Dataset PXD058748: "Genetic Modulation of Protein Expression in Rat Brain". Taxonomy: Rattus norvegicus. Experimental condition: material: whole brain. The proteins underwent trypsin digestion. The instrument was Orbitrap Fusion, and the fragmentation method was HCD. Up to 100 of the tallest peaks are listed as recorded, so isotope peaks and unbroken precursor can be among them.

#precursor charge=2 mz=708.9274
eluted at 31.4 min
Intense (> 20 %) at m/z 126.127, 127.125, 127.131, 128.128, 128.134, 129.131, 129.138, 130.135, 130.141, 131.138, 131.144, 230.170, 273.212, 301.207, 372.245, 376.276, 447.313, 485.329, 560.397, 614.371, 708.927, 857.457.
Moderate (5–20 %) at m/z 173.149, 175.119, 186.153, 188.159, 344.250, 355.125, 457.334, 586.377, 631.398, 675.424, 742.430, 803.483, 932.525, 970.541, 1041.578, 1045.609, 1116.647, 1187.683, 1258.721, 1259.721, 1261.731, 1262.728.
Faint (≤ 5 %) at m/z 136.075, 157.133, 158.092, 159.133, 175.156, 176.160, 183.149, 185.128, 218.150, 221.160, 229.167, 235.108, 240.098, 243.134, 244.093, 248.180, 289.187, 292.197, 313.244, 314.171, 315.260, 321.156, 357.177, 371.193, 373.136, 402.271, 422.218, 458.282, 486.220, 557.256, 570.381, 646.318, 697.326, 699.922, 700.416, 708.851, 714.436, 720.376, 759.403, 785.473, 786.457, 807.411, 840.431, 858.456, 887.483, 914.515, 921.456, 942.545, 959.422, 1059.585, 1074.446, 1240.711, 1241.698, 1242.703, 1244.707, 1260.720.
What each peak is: 126.127 = reporter; 127.125 = reporter; 127.131 = reporter; 128.128 = reporter; 128.134 = reporter; 129.131 = reporter; 129.138 = reporter; 130.135 = reporter; 130.141 = reporter; 131.138 = reporter; 131.144 = reporter; 157.133 = int AL-CO; 185.128 = int AL; 230.170 = whole tag; 243.134 = int LE; 244.093 = int QD; 273.212 = a1; 301.207 = b1; 314.171 = int ALE; 344.250 = a2; 355.125 = int EQD-H2O; 357.177 = int QDL; 371.193 = int LEQ; 372.245 = b2; 373.136 = int EQD; 376.276 = y1; 447.313 = y2; 457.334 = a3; 485.329 = b3; 486.220 = int LEQD; 560.397 = y3; 586.377 = a4; 614.371 = b4; 675.424 = y4; 699.922 = prec-H2O++; 708.927 = prec++; 714.436 = a5; 742.430 = b5; 785.473 = y5-H2O; 786.457 = y5-NH3; 803.483 = y5; 840.431 = b6-NH3; 857.457 = b6; 858.456 = b6 isotope; 914.515 = y6-H2O; 932.525 = y6; 942.545 = a7; 970.541 = b7; 1041.578 = b8; 1045.609 = y7; 1116.647 = y8
Call: [TMT6plex]-AALEQDLAK[TMT6plex] 0.99
PTMs: a TMT 6/10/11-plex tag on the N-terminus and a TMT 6/10/11-plex tag on K9 | Calculated monoisotopic mass: 1415.8390 Da | Share of listed intensity explained: 88% | Bonds covered: 8 of 8 | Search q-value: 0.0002 | Source protein: Early endosome antigen 1 (Eea1, A0A8I6AIN6) | Taxon: Rattus norvegicus | Order not fixed by the main ion series: none